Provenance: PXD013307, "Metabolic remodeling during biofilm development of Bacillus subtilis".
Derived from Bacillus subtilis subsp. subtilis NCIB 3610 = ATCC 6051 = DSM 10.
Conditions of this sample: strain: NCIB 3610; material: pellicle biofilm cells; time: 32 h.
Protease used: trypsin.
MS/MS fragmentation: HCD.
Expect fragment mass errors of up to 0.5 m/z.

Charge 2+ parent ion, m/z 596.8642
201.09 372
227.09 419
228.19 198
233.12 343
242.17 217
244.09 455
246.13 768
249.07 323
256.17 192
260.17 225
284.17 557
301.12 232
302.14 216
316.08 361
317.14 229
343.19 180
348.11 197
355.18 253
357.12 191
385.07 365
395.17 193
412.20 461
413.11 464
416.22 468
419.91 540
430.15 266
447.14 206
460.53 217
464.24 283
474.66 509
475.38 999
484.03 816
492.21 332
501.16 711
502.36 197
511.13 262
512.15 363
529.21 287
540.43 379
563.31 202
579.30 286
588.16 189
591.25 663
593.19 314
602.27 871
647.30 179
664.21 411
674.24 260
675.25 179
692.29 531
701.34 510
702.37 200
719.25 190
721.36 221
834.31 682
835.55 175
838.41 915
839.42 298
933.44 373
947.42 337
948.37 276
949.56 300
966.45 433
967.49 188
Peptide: LLQHVWGIVK
Conf.: 0.99
Chemical formula: C58H93N15O12
Monoisotopic mass: 1191.7128 Da
Error: +0.9 ppm
Matched intensity: 37%
Cleavages seen: 8 of 9
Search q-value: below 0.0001
Measured neutral mass: 1191.714 Da
Assignments: 227.09 = b(2); 246.13 = y(2); 355.18 = b(3); 416.22 = y(4); 419.91 = y(7)++; 464.24 = a(4); 492.21 = b(4); 540.43 = y(9)++; 563.31 = a(5); 591.25 = b(5); 602.27 = y(5); 701.34 = y(6); 702.37 = y(6) M+1; 834.31 = b(7); 838.41 = y(7); 839.42 = y(7) M+1; 947.42 = b(8); 966.45 = y(8); 967.49 = y(8) M+1